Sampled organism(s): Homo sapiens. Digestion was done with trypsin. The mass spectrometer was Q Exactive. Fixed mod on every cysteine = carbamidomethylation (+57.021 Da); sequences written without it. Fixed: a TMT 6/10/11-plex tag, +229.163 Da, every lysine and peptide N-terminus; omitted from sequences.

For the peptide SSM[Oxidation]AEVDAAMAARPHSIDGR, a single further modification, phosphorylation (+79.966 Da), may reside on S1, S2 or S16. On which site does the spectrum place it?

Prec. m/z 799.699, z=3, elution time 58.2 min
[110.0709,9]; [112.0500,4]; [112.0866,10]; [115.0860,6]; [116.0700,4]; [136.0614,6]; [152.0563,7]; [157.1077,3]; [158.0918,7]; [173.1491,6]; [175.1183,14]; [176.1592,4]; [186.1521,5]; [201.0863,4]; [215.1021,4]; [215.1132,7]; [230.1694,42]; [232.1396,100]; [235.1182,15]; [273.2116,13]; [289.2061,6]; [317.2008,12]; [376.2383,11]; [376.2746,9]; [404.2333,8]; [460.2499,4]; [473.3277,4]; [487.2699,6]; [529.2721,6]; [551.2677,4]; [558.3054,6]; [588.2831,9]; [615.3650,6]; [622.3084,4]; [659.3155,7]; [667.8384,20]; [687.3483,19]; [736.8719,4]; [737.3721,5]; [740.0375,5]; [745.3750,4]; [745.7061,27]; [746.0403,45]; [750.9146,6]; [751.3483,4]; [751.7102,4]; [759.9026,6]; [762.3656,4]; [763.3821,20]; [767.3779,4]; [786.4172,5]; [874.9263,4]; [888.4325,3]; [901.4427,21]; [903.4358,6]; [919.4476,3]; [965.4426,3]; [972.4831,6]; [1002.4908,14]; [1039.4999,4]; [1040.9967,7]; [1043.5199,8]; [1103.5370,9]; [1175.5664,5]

The assignment to S16 agrees with b2 at 404.2333, b4 at 622.3084 and b5 at 751.3483, while the assignment to S2 does not. The assignment to S16 agrees with b1 at 317.2008, b2 at 404.2333 and b5 at 751.3483, while the assignment to S1 does not. The site is S16: SSM[Oxidation]AEVDAAMAARPHS[Phospho]IDGR.

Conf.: near certain, 99%
Fragment matches:
- 175.1183: y1
- 232.1396: y2
- 460.2499: y4
- 317.2008: b1
- 404.2333: b2
- 551.2677: b3
- 622.3084: b4
- 751.3483: b5
- 965.4426: b7
- 157.1077: y1-18
- 158.0918: y1-17
- 215.1132: y2-17
- 529.2721: y5-98
- 763.3821: y7-98
- 667.8384: y13-98^2
- 874.9263: y17-98^2
- 487.2699: b3-64
- 558.3054: b4-64
- 687.3483: b5-64
- 786.4172: b6-64
- 901.4427: b7-64
- 972.4831: b8-64
- 1043.5199: b9-64
- 289.2061: a1
- 376.2383: a2
- 110.0709: immonium H
- 112.0866: immonium R-17
- 230.1694: whole tag